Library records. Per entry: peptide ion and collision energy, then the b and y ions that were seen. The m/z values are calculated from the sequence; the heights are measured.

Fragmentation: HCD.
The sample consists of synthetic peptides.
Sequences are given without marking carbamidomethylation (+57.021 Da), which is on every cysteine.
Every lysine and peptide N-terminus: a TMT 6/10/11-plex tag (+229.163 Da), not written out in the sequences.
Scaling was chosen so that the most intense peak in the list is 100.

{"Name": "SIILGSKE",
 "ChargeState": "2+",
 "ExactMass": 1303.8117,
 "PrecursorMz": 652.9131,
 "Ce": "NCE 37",
 "ms2": [[317.202, 86, "b1"], [430.286, 100, "b2"], [505.318, 16, "y2"], [543.370, 95, "b3"], [579.387, 12, "b7++"], [592.350, 23, "y3"], [649.372, 94, "y4"], [656.454, 52, "b4"], [713.476, 21, "b5"], [762.456, 68, "y5"], [800.508, 12, "b6"], [875.540, 43, "y6"], [988.624, 15, "y7"]]}

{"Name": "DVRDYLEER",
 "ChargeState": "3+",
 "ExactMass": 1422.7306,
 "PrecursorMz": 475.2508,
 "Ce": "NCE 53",
 "ms2": [[175.119, 78, "y1"], [300.687, 10, "b3++"], [304.162, 42, "y2"], [345.197, 100, "b1"], [358.200, 39, "b4++"], [433.204, 12, "y3"], [439.732, 4, "b5++"], [444.266, 18, "b2"], [546.288, 8, "y4"], [709.352, 10, "y5"], [824.378, 4, "y6"]]}

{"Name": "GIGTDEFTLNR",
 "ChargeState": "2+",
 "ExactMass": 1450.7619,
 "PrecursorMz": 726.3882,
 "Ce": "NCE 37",
 "ms2": [[175.119, 76, "y1"], [287.192, 54, "b1"], [289.162, 12, "y2"], [400.276, 27, "b2"], [402.246, 10, "y3"], [457.297, 13, "b3"], [503.294, 11, "y4"], [558.345, 17, "b4"], [650.362, 38, "y5"], [673.372, 100, "b5"], [779.405, 89, "y6"], [802.414, 92, "b6"], [894.432, 10, "y7"], [949.483, 38, "b7"], [995.479, 7, "y8"], [1050.531, 28, "b8"], [1052.501, 34, "y9"], [1163.615, 7, "b9"], [1165.585, 11, "y10"]]}